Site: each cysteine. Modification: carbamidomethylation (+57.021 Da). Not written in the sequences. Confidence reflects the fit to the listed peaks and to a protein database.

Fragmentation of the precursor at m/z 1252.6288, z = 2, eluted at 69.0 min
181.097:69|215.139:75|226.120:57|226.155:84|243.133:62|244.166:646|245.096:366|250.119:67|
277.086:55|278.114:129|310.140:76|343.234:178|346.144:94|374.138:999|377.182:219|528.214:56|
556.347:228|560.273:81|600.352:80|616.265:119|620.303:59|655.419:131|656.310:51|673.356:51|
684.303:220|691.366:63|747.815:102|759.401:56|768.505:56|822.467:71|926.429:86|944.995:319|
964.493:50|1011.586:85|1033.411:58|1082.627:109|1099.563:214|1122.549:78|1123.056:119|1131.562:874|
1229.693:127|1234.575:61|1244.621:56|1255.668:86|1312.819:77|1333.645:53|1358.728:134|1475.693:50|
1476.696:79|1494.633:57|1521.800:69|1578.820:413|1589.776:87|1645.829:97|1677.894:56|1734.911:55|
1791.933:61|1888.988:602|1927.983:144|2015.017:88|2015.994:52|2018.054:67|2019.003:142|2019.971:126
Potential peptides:
* IEPM[Oxidation]EPGGVGYEFANEIVGGVVPK (confidence 0.99)
Modified residues: oxidation on M4
Intensity explained: 71%
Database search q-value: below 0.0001
Protein's organism: Photorhabdus laumondii
Residues whose order the peaks leave open: I1-E2, P3-E5, N15-E16, G19-V21, P23-K24
Fragment assignments: y2+ (244.166), y3+ (343.234), y6+ (556.347), y7+ (655.419), y8+ (768.505), y10+ (1011.586), y11+ (1082.627), y12+ (1229.693), y13+ (1358.728), y14+ (1521.800), y15+ (1578.820), y16+ (1677.894), y17+ (1734.911), y18+ (1791.933), y19+ (1888.988), y19++ (944.995), y22++ (1131.562), b2+ (243.133), b5+ (616.265), b9+ (926.429), y2-H2O+ (226.155), y22-CH4SO++ (1099.563), y22-H2O++ (1122.549), y22-NH3++ (1123.056), a2+ (215.139), int. PM[Oxidation] (245.096), int. M[Oxidation]E (277.086), int. EPM[Oxidation] (374.138), int. GVGY (377.182), int. PM[Oxidation]EPG (528.214)

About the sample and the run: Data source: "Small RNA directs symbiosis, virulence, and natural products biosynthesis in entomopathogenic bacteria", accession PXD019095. The sample originates from Photorhabdus laumondii. Proteolytic enzyme: trypsin. Instrument used: Q Exactive.